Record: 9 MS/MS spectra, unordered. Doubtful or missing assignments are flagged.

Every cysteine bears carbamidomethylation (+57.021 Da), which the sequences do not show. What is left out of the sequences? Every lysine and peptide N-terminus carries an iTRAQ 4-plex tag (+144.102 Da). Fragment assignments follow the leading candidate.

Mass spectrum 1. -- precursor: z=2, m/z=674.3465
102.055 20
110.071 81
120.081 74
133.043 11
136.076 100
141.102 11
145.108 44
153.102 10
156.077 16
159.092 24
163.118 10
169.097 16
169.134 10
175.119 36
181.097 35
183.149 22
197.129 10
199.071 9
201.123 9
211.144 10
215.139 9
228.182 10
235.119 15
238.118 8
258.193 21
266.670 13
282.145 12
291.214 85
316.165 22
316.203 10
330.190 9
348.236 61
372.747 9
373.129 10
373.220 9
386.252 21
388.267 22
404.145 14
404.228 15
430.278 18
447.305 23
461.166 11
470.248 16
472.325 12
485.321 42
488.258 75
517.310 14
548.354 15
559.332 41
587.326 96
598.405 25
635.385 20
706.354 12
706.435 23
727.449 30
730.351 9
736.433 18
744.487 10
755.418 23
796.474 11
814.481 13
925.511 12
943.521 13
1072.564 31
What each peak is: -
Proposed peptide: not identified

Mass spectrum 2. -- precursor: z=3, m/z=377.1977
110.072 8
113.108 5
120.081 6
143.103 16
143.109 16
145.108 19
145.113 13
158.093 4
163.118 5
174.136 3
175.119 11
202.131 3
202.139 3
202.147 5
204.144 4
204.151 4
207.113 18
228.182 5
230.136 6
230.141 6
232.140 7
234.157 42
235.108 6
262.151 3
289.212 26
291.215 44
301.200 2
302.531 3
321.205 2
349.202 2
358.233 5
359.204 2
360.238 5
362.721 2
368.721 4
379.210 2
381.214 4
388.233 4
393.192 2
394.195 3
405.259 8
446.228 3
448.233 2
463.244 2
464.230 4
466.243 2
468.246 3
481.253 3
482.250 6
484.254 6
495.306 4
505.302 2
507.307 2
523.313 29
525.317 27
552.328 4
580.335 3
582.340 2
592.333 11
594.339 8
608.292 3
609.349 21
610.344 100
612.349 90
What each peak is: -
Proposed peptide: unassigned

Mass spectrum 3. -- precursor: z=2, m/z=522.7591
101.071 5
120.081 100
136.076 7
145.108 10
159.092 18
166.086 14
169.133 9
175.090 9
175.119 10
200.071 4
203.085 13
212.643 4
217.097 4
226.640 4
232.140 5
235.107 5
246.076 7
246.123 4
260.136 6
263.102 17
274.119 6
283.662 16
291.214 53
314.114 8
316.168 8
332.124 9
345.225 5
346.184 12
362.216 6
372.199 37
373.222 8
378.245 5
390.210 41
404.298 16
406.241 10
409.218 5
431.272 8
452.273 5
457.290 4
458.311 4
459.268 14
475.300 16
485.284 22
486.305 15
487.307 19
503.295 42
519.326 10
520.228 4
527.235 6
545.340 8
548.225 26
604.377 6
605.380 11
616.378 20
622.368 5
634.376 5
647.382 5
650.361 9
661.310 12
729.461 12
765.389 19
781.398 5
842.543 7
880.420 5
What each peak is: -
Proposed peptide: no peptide assigned

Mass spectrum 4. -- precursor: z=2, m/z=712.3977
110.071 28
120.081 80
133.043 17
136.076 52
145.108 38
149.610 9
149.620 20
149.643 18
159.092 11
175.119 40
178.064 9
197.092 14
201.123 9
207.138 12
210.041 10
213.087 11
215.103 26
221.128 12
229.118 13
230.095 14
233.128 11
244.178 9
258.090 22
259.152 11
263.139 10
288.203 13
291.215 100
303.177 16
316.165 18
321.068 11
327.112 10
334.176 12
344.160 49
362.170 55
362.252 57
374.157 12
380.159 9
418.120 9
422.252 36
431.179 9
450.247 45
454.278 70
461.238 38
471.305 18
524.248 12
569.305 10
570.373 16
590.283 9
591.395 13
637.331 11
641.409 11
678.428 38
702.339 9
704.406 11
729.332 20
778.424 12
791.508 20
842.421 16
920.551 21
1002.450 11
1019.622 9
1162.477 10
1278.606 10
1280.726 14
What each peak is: -
Proposed peptide: unidentified

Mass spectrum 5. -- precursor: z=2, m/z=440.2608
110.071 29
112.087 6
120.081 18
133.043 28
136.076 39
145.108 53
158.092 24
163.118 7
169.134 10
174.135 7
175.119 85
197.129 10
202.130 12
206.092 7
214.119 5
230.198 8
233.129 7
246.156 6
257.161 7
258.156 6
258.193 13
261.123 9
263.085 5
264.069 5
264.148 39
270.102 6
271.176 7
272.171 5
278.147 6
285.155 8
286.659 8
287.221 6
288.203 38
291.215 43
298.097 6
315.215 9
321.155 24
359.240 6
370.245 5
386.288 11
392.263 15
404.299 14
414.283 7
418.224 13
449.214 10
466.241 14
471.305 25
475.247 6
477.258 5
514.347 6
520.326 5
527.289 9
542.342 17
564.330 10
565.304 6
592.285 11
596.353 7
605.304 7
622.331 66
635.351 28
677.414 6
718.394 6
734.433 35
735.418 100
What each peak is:
175.12,y1 +R
246.16,y2 +A
466.24,y4 +GY
565.30,y5 +V
202.13,b1 +G
315.22,b2 +L
414.28,b3 +V
471.31,b4 +G
158.09,y1-NH3
449.21,y4-NH3
174.14,a1
287.22,a2
386.29,a3
112.09,Imm-R-NH3
136.08,Imm-Y
145.11,whole tag
Proposed peptide: GLVGYAR, probability 0.80

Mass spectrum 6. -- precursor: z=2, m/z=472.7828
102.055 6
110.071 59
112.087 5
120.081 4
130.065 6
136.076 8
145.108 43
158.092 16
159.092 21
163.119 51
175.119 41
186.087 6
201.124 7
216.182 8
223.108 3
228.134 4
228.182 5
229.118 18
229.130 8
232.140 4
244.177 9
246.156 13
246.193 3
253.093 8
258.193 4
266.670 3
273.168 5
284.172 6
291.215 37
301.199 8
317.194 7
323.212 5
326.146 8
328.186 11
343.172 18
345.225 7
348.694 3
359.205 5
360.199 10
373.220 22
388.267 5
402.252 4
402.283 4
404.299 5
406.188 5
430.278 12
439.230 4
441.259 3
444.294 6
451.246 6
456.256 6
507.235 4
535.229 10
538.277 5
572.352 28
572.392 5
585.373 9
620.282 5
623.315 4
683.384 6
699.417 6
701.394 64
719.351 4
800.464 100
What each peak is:
175.12,y1 +R
246.16,y2 +A
360.20,y3 +N
572.35,y5 +VI
701.39,y6 +E
244.18,b1 +V
373.22,b2 +E
585.37,b4 +VI
699.42,b5 +N
158.09,y1-NH3
229.13,y2-NH3
343.17,y3-NH3
456.26,y4-NH3
683.38,y6-H2O
216.18,a1
345.23,a2
444.29,a3
102.06,Imm-E
112.09,Imm-R-NH3
145.11,whole tag
Proposed peptide: VEVINAR, probability 0.75

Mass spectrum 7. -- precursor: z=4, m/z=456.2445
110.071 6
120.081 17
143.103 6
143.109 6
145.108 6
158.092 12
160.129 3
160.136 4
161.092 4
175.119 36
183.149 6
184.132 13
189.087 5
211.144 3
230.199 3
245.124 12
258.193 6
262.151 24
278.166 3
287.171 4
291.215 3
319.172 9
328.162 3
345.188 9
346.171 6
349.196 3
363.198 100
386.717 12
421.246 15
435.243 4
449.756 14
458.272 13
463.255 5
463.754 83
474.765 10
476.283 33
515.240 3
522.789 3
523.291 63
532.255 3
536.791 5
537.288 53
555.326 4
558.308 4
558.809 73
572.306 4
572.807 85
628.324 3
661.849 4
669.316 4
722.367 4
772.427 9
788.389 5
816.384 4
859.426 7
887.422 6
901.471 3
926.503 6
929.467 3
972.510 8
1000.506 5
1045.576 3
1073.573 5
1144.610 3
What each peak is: -
Proposed peptide: not identified

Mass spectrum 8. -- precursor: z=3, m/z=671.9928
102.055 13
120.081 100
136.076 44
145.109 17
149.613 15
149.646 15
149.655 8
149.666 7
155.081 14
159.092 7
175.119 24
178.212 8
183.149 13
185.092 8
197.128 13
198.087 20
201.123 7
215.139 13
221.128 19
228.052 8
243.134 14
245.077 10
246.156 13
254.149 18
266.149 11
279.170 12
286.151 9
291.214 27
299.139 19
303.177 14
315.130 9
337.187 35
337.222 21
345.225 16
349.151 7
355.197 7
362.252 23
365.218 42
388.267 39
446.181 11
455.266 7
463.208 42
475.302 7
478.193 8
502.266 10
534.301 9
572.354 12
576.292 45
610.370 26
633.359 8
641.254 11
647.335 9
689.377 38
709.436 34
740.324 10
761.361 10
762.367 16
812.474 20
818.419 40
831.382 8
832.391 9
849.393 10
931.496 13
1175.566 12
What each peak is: -
Proposed peptide: no reliable match

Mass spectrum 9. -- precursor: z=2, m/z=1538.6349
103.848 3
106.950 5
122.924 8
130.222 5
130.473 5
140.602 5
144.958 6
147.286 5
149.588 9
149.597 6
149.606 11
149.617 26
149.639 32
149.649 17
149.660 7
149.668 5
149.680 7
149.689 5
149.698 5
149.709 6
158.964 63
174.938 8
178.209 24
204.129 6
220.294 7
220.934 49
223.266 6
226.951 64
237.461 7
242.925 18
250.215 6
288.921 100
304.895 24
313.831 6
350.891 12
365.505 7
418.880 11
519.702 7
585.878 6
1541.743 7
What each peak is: -
Proposed peptide: unknown

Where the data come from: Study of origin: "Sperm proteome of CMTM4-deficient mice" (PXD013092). Species sampled: Mus musculus. Conditions of this sample: material: sperm; itraq mix: Cmtm4 knockout and wild type. The enzyme used for digestion was trypsin. The instrument in this experiment was Q Exactive.